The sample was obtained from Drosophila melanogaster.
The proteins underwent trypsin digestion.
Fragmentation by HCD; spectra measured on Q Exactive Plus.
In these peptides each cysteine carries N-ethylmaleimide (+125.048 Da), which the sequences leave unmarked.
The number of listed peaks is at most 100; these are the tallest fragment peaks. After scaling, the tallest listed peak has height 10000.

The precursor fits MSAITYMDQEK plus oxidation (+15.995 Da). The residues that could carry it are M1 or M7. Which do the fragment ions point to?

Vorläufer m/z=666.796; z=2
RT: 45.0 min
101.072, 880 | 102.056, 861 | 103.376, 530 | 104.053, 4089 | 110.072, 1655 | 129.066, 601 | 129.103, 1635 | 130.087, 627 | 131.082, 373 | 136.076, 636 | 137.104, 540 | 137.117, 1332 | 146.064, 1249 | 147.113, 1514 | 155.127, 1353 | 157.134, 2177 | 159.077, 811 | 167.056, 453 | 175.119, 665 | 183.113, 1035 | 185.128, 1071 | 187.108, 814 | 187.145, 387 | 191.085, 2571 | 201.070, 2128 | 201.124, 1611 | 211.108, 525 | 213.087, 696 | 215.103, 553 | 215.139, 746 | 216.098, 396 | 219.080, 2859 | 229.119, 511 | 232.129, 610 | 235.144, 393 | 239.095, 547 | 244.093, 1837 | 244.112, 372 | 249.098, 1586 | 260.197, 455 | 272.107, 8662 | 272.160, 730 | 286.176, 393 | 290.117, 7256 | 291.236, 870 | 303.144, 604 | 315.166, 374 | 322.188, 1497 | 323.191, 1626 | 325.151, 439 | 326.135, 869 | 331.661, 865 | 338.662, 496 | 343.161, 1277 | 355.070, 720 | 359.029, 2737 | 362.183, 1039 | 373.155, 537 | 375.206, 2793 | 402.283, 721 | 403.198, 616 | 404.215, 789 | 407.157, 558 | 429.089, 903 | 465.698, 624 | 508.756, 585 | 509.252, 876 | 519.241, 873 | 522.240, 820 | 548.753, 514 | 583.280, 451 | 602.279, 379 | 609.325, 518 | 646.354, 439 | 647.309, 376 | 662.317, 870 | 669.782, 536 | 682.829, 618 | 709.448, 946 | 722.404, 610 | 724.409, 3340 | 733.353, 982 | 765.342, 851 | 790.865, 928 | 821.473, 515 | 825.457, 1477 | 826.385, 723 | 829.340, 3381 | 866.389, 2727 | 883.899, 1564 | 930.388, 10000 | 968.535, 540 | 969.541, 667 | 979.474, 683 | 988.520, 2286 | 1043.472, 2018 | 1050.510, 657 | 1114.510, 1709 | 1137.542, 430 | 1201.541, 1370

Assigned site M7: MSAITYM[+15.9949]DQEK. With the modification on M7 there is a fit to b3 at 290.117, y6 at 829.340 and y7 at 930.388; with it on M1 there is not.

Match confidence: 0.99
Peak assignments:
mz,ion
101.072,imm. Q
102.056,imm. E
104.053,imm. M
129.103,y1-H2O
130.087,y1-NH3
131.082,int(SA-CO)
136.076,imm. Y
147.113,y1
157.134,int(AI-CO)
159.077,int(SA)
185.128,int(AI)
187.145,int(IT-CO)
191.085,a2
201.070,b2-H2O
215.139,int(IT)
216.098,int(DQ-CO)
219.080,b2
244.093,int(DQ)
272.107,b3-H2O
272.160,int(SAI)
286.176,int(AIT)
290.117,b3
375.206,a4
403.198,b4
404.215,y3
465.698,y7++
519.241,y4
522.240,y8++
548.753,y9-H2O++
602.279,y5-CH4SO
765.342,y6-CH4SO
829.340,y6
866.389,y7-CH4SO
930.388,y7
979.474,y8-CH4SO
1043.472,y8
1050.510,y9-CH4SO
1114.510,y9
1137.542,y10-CH4SO
1201.541,y10